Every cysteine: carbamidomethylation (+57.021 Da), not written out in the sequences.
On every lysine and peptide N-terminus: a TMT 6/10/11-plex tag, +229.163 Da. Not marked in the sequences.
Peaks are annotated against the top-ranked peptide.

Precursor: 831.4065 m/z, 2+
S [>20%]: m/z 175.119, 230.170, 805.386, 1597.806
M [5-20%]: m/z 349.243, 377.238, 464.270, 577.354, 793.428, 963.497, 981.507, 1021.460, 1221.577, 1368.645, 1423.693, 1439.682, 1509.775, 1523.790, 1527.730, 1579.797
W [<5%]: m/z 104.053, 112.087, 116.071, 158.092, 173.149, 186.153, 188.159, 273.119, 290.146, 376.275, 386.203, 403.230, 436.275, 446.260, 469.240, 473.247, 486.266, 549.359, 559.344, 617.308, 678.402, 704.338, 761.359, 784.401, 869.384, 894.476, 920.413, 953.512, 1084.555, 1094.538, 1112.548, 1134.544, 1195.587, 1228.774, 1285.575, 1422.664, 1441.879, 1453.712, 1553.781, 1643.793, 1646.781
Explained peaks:
immonium M: 104.05
immonium R-NH3: 112.09
y1-NH3: 158.09
y1: 175.12
tag ion: 230.17
y2-NH3: 273.12
y2: 290.15
a1: 349.24
b1: 377.24
y3-NH3: 386.20
y3: 403.23
a2: 436.28
b2-H2O: 446.26
b2: 464.27
y4-CH4SO: 486.27
a3: 549.36
b3-H2O: 559.34
b3: 577.35
y5-CH4SO: 617.31
b4: 678.40
y6-CH4SO: 704.34
b5: 793.43
y7-CH4SO: 805.39
y7: 869.38
b6: 894.48
y8-CH4SO: 920.41
a7: 953.51
b7-H2O: 963.50
b7: 981.51
y9-CH4SO: 1021.46
a8: 1084.56
b8-H2O: 1094.54
b8: 1112.55
y10-CH4SO: 1134.54
b9-CH4SO: 1195.59
y11-CH4SO: 1221.58
y11: 1285.58
b11-CH4SO: 1423.69
Proposed peptides:
- FSITDTSMM[+15.9949]LDR	very strong, 98%
Elemental formula: C67[13C]4H117N16[15N]O24S2
Precursor mass error: -1.1 ppm
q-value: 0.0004
Precursor neutral mass: 1660.798 Da

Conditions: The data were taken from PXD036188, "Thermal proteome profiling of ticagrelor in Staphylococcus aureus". Biological source: Staphylococcus aureus. Recorded for this sample: tmt mix: ticagrelor doses and temperatures (2D thermal proteome profiling). Proteins were proteolysed with trypsin. These spectra were measured on Q Exactive.